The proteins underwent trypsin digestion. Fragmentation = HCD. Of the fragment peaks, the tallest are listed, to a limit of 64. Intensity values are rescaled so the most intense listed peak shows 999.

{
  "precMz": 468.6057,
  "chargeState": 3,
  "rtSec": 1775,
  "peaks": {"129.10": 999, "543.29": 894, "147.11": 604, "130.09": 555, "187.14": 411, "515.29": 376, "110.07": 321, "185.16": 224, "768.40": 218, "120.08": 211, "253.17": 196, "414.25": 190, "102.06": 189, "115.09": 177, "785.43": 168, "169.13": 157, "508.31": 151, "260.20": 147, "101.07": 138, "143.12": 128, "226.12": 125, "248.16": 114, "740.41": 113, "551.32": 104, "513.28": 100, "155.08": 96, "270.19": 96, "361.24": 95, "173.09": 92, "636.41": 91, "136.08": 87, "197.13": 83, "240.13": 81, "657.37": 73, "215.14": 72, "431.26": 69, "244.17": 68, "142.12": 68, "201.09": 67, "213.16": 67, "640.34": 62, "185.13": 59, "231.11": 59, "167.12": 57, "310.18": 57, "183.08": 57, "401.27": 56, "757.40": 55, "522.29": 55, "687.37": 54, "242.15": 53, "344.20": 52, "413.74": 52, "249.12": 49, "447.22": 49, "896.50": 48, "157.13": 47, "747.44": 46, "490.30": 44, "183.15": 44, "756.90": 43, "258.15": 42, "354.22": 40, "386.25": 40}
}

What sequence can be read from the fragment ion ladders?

The precursor m/z of 468.6057 at charge 3+ translates to a neutral mass of 1402.795 Da.

y-ion ladder, read starting at the C-terminus, from H2O plus a proton (19.018):
y1 147.11: +128.09 = K
y2 260.20: +113.09 = L/I
y3 361.24: +101.04 = T
y4 508.31: +147.07 = F
y5 636.41: +128.10 = K
The whole peptide (MH+) lies 767.39 above the last y ion, matching residues not identified by this step

b ladder (N-terminus first), start = proton (1.007):
b2 270.19: +269.18 = a gap (could be L/I + R, in either order)
b4 414.25: +144.06 = a gap (could be G + S, in either order)
b5 543.29: +129.04 = E
b6 640.34: +97.05 = P
b7 768.40: +128.06 = Q
b8 896.50: +128.10 = K

Sequence with mass gaps: {269.18}{144.06}EPQKFTLK. Mass does not tell L from I, so L stands for either.

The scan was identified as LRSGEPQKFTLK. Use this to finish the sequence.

269.18 Da is LR, whose residues add up to 269.185.
144.06 Da is SG, whose residues add up to 144.053.
Calculated mass 1402.793 Da; observed 1402.795 Da.

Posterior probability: 99%
Fragment annotation: [(129.10, "y1-H2O"), (543.29, "b5"), (147.11, "y1"), (130.09, "y1-NH3"), (187.14, "int. TL-CO"), (515.29, "y9-H2O^2"), (768.40, "b7"), (120.08, "imm(F)"), (253.17, "b2-NH3"), (414.25, "b4"), (102.06, "imm(E)"), (508.31, "y4"), (260.20, "y2"), (101.07, "imm(Q)"), (226.12, "int. PQ"), (740.41, "a7"), (513.28, "b9-H2O^2"), (270.19, "b2"), (361.24, "y3"), (636.41, "y5"), (197.13, "int. TL-H2O"), (215.14, "int. TL"), (431.26, "y7^2"), (640.34, "b6"), (231.11, "int. FT-H2O"), (522.29, "b9^2"), (249.12, "int. FT"), (896.50, "b8"), (747.44, "y6-NH3"), (490.30, "y4-H2O"), (354.22, "int. PQK"), (386.25, "a4")]